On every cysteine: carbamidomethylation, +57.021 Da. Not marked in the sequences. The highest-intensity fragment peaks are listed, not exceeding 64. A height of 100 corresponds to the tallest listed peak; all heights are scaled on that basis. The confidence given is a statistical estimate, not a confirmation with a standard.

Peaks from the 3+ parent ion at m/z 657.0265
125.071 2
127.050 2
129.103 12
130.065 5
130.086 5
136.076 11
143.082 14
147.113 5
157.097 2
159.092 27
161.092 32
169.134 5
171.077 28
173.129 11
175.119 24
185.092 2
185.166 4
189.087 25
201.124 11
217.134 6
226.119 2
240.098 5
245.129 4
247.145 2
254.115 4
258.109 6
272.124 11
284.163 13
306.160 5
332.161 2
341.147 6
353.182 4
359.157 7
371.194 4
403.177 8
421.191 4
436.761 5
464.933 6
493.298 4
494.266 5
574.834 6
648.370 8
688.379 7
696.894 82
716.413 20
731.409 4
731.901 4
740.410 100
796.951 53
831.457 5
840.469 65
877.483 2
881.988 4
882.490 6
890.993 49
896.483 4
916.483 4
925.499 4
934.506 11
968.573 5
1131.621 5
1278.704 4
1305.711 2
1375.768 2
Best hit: TSTSLSPFYLRPPSFLR - 99%
PTMs: none; Monoisotopic mass: 1968.0469 Da; Precursor error: +5.5 ppm; Bonds covered: 12 of 16; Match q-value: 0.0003; From protein: Alpha-crystallin B chain (CRYAB, P02511); Position in protein: 40-56; Measured neutral mass: 1968.058 Da; Cleavage: one end was not made by the enzyme; Order taken from the database: P12-L16
Fragment annotation: 175.119: y1; 716.413: y6; 436.761: y7²⁺; 493.298: y8²⁺; 574.834: y9²⁺; 648.370: y10²⁺; 696.894: y11²⁺; 740.410: y12²⁺; 796.951: y13²⁺; 840.469: y14²⁺; 890.993: y15²⁺; 934.506: y16²⁺; 189.087: b2; 968.573: y8-NH3; 1278.704: y10-NH3; 688.379: y11-NH3²⁺; 731.409: y12-H2O²⁺; 731.901: y12-NH3²⁺; 831.457: y14-H2O²⁺; 881.988: y15-H2O²⁺; 925.499: y16-H2O²⁺; 171.077: b2-H2O; 272.124: b3-H2O; 359.157: b4-H2O; 161.092: a2; 157.097: internal-SP-CO; 173.129: internal-SL-CO; 185.092: internal-SP; 201.124: internal-SL; 217.134: internal-PF-CO; 245.129: internal-PF; 332.161: internal-SPF; 136.076: Y immonium; 882.490: y15-H2O²⁺+i

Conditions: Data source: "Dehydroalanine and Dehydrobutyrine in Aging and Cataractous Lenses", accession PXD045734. In terms of species, the sample is from Homo sapiens. Sample conditions: material: lens fiber cells; extract: urea-insoluble fraction; lens region: cortex. Proteolysis was carried out with trypsin. Note that the data were acquired on Q Exactive with HCD fragmentation.